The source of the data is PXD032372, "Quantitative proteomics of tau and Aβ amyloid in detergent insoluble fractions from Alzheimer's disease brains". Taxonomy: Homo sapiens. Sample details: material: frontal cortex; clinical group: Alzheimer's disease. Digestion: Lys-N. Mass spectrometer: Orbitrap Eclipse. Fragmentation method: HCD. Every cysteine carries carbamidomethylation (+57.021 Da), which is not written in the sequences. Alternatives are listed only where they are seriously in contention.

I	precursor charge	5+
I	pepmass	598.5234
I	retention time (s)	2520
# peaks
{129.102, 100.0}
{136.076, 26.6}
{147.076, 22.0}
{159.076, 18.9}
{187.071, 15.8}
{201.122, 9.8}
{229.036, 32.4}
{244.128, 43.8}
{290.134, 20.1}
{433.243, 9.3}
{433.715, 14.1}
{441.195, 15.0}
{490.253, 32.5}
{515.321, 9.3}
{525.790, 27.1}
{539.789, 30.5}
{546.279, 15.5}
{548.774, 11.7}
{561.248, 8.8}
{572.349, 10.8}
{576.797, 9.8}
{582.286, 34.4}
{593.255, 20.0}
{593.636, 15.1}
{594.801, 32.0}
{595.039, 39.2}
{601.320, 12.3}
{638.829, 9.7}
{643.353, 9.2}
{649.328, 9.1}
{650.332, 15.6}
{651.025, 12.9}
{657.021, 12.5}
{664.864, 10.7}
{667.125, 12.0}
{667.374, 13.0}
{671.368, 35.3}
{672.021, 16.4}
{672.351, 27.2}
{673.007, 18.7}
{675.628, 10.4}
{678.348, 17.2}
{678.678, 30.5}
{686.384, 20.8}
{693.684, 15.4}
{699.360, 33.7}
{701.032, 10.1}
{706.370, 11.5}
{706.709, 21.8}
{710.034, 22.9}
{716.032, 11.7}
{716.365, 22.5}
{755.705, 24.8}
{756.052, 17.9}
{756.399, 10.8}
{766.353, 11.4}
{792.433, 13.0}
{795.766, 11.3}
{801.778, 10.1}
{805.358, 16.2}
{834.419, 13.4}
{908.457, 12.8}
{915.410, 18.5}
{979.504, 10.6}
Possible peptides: {"KVTSVGNPTIKPHSVPSHTLPSHPVTPSS": 0.60, "anything else": 0.40}
Observed mass: 2987.581 Da
Assignments: 490.253 y5, 686.384 b7, 290.134 y3, 908.457 y9, 572.349 b6, 515.321 b5